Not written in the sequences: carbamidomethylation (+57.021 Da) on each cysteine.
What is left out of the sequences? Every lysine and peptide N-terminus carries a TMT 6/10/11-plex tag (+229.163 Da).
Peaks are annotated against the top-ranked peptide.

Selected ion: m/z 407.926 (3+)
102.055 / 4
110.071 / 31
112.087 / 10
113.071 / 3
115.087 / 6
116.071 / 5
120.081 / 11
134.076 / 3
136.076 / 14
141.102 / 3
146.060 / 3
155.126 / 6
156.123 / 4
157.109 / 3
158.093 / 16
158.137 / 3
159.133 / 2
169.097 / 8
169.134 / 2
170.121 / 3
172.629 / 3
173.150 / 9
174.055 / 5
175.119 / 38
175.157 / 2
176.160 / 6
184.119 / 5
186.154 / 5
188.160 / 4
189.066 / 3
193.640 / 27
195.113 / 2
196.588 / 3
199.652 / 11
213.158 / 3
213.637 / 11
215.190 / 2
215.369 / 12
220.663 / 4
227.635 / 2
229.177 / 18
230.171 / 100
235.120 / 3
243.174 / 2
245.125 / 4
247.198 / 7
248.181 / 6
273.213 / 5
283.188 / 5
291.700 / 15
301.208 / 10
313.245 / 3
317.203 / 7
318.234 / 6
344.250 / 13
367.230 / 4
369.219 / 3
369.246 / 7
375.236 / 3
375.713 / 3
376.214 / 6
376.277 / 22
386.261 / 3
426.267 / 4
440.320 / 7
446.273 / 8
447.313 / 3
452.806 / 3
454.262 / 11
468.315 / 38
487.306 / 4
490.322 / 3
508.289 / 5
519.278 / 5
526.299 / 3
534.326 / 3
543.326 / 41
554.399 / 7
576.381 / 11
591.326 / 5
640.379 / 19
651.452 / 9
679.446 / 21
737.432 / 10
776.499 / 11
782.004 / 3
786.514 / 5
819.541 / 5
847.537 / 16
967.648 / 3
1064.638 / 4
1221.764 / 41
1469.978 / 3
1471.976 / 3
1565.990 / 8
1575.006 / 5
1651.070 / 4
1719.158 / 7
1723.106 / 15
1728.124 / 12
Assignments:
y1	175.119
y3	375.236
y4	446.273
y5	543.326
y6	640.379
y7	737.432
y7^2	369.219
b1^2	193.640
b2^2	243.174
b3^2	291.700
b4	679.446
b5	776.499
b6	847.537
y1-H2O	157.109
y1-NH3	158.093
y2-NH3	245.125
y5-NH3	526.299
b2-NH3	468.315
b3-NH3^2	283.188
a3	554.399
a4	651.452
a6	819.541
prec	1221.764
immonium R-NH3	112.087
whole tag	230.171
Candidates, best first:
1) RVPPPALSR | 0.99
Modified residues: only the fixed ones
Chemical formula: C52[13C]4H97N16[15N]O13
Explained intensity: 49%
Source protein: Eukaryotic translation initiation factor 3 subunit A (EIF3A, Q14152)
Species: Homo sapiens
Stretches of unproven order: L7-S8

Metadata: Sample source (organism): Homo sapiens. Recorded for this sample: strain: iPSC line with NKX2-1 GFP and SFTPC tdTomato reporters; material: iPSC-derived alveolar epithelial type 2 cells; genotype: doxycycline-inducible KRAS G12D in AAVS1; extract: whole proteome; tmt mix: doxycycline vs vehicle. Digested with trypsin. Instrument for these spectra: Q Exactive HF-X. The peak lists were processed by MaxQuant, which moves fragments of known charge to their 1+ m/z.